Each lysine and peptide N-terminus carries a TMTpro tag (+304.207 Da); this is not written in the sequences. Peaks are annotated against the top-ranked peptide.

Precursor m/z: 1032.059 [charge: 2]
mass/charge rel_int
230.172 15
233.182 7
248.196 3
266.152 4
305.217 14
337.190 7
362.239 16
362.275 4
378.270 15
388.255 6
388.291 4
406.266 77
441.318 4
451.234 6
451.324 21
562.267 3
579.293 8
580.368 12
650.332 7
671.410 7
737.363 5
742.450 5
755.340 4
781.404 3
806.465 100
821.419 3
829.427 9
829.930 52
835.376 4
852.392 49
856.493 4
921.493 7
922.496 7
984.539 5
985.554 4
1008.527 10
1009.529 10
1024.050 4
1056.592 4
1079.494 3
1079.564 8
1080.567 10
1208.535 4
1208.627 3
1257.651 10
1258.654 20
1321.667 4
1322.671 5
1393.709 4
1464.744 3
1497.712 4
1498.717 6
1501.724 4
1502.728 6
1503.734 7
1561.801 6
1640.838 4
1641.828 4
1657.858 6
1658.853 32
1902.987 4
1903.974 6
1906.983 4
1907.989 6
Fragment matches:
451.324,y1
580.368,y2
806.465,y4
921.493,y5
1008.527,y6
1079.564,y7
1321.667,y9
1657.858,y13
829.427,y13²⁺
406.266,b1
671.410,b4
742.450,b5
856.493,b6
1257.651,b10
1640.838,y13-NH3
378.270,a1
266.152,internal PPA
337.190,internal PPAA
451.234,internal PPAAN
579.293,internal PPAANQ
305.217,tag ion
922.496,y5 iso1
1009.529,y6 iso1
1080.567,y7 iso1
1322.671,y9 iso1
1641.828,y13-NH3 iso1
Peptide call: TPPAANQASDPEEK
Probability correct: 99%
Alternative assignments: none in contention
Mods: only the fixed ones | Elemental formula: C76[13C]14H145N19[15N]4O31 | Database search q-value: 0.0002 | From protein: Purkinje cell protein 4-like protein 1 (Pcp4l1, Q6W8Q3) | Protein positions: 8-21

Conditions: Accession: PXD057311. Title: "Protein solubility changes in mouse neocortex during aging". Source species: Mus musculus. Neocortex tissue fractions run on short gels, in-gel trypsin digestion, TMT 18-plex labelling, pooling, basic pH reverse phase fractionation, nano C18 LC-MS/MS (90 min gradient) in data-dependent HCD mode on an Orbitrap. Recorded for this sample: run type: fraction series; material: neocortex; fraction: basic pH fraction 42. Digestion was done with trypsin. The measurements used Orbitrap Exploris 480 as the mass spectrometer and HCD for fragmentation.